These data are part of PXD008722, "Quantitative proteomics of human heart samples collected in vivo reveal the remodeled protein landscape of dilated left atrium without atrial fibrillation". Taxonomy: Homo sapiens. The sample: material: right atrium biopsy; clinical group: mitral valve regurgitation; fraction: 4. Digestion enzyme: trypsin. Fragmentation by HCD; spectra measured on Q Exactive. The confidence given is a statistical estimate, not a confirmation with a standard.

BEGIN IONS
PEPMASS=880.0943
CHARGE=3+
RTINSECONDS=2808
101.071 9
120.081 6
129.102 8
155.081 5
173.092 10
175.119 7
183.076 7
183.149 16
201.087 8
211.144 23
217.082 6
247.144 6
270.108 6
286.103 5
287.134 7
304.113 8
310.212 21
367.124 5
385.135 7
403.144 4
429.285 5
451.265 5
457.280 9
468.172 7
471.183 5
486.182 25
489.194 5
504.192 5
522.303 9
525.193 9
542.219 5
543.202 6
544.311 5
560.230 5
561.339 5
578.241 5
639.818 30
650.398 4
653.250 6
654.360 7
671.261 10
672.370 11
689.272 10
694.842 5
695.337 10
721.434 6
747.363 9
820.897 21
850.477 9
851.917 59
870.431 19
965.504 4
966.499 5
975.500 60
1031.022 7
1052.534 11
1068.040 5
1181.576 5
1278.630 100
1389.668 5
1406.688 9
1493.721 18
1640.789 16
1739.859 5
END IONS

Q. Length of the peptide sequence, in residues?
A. It contains 24 residues.

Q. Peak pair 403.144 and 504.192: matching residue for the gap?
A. Peak-to-peak difference 101.048; matches threonine (T), residue mass 101.048.

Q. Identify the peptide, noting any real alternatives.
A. {"EASDTGQPIVFSQPESDEAKAYLR": "99%"}

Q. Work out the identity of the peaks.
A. [(101.071, "imm(Q)"), (120.081, "imm(F)"), (173.092, "a2+"), (175.119, "y1+"), (183.076, "b2-H2O+"), (183.149, "internal-PI-CO"), (201.087, "b2+"), (211.144, "internal-PI"), (217.082, "internal-DT"), (247.144, "internal-VF"), (270.108, "b3-H2O+"), (286.103, "internal-SDT-H2O"), (287.134, "internal-TGQ"), (304.113, "internal-SDT"), (310.212, "internal-PIV"), (385.135, "b4-H2O+"), (403.144, "b4+"), (451.265, "y3+"), (457.280, "internal-PIVF"), (486.182, "b5-H2O+"), (504.192, "b5+"), (522.303, "y4+"), (543.202, "b6-H2O+"), (544.311, "internal-PIVFS"), (639.818, "y11++"), (650.398, "y5+"), (671.261, "b7-H2O+"), (672.370, "internal-PIVFSQ"), (689.272, "b7+"), (694.842, "y12-H2O++"), (695.337, "y12-NH3++"), (721.434, "y6+"), (747.363, "y13++"), (820.897, "y14++"), (850.477, "y7+"), (870.431, "y15++"), (965.504, "y8+"), (966.499, "y17-H2O++"), (975.500, "y17++"), (1031.022, "y18-NH3++"), (1052.534, "y9+"), (1068.040, "y19++"), (1181.576, "y10+"), (1278.630, "y11+"), (1389.668, "y12-NH3+"), (1406.688, "y12+"), (1493.721, "y13+"), (1640.789, "y14+"), (1739.859, "y15+")]

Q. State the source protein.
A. Iron-sulfur cluster transfer protein NUBPL (NUBPL, Q8TB37), residues 282 to 305.

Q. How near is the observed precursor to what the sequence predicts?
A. Error +2.0 ppm vs. calculated m/z 880.0926.

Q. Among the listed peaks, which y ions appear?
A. y1, y3, y4, y5, y6, y7, y8, y9, y10, y11, y12, y13, y14, y15, y17 and y19.